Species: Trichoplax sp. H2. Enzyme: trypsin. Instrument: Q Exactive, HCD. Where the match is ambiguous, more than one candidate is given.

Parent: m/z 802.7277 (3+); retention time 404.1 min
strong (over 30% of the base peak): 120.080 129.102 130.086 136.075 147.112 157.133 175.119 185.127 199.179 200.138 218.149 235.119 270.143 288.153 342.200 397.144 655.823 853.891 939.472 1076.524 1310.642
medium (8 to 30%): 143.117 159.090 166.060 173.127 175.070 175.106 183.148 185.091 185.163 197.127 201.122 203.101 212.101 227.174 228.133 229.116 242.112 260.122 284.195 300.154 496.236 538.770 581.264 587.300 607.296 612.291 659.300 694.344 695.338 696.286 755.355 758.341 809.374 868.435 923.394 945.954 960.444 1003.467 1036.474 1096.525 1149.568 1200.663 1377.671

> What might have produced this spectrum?
SSLLDAISGHDPHHAISSFSEAK [99%]

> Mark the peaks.
120.080 -> Imm-F; 129.102 -> y1-H2O; 130.086 -> y1-NH3; 147.112 -> y1; 157.133 -> int AI-CO; 175.070 -> b2; 185.127 -> int AI; 199.179 -> int LL-CO; 200.138 -> y2-H2O; 201.122 -> y2-NH3; 218.149 -> y2; 227.174 -> int LL; 229.116 -> int LD; 235.119 -> int PH; 270.143 -> b3-H2O; 288.153 -> b3; 300.154 -> int LDA; 342.200 -> int LLD; 397.144 -> int SGHD; 538.770 -> y10^2; 587.300 -> b6; 607.296 -> y11^2; 655.823 -> y12^2; 755.355 -> y7; 853.891 -> y16^2; 868.435 -> y8; 939.472 -> y9; 945.954 -> y18^2; 1003.467 -> y19^2; 1076.524 -> y10; 1096.525 -> b11; 1310.642 -> y12